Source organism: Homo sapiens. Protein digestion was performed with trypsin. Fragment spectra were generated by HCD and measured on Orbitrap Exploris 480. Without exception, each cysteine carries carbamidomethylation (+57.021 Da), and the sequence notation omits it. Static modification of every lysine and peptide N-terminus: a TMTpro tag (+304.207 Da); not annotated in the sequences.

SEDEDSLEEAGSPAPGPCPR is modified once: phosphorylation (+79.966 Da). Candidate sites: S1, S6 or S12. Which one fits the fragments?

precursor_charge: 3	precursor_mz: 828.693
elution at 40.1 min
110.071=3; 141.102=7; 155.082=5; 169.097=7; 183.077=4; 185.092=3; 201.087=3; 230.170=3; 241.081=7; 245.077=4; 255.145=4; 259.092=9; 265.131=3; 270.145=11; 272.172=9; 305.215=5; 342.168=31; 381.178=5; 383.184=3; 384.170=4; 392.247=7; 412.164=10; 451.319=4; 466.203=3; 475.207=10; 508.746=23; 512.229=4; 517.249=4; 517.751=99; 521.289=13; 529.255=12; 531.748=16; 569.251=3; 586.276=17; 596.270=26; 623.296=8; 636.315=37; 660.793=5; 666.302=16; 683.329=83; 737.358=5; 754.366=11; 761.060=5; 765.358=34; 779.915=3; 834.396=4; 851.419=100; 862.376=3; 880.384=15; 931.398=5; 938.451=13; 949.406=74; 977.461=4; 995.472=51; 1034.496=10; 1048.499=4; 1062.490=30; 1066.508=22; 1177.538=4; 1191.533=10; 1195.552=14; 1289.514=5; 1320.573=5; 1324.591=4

Evidence: b3 at 636.315, b4 at 765.358 and b5 at 880.384. Fits S6. Does not fit S1. It is S6, and not S12, that fits y10 at 995.472, y11 at 1066.508 and y12 at 1195.552. site: S6 | peptide: SEDEDS[Phospho]LEEAGSPAPGPCPR.

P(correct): 99%
Marked peaks:
* 141.102 = internal PA-CO
* 155.082 = internal PG
* 169.097 = internal PA
* 183.077 = internal EA-H2O
* 185.092 = internal SP
* 201.087 = internal EA
* 241.081 = internal EE-H2O
* 245.077 = internal ED
* 255.145 = y2-NH3
* 259.092 = internal EE
* 265.131 = y4(2+)
* 272.172 = y2
* 305.215 = tag ion
* 342.168 = y6(2+)
* 392.247 = b1
* 412.164 = internal PGPC
* 512.229 = y4-NH3
* 521.289 = b2
* 529.255 = y4
* 569.251 = y5-NH3
* 586.276 = y5
* 636.315 = b3
* 666.302 = y6-NH3
* 683.329 = y6
* 737.358 = a4
* 754.366 = y7
* 765.358 = b4
* 834.396 = y8-NH3
* 851.419 = y8
* 862.376 = b5-H2O
* 880.384 = b5
* 938.451 = y9
* 949.406 = b6-H3PO4
* 977.461 = y10-H2O
* 995.472 = y10
* 1048.499 = y11-H2O
* 1062.490 = b7-H3PO4
* 1066.508 = y11
* 1177.538 = y12-H2O
* 1191.533 = b8-H3PO4
* 1195.552 = y12
* 1289.514 = b8
* 1320.573 = b9-H3PO4
* 1324.591 = y13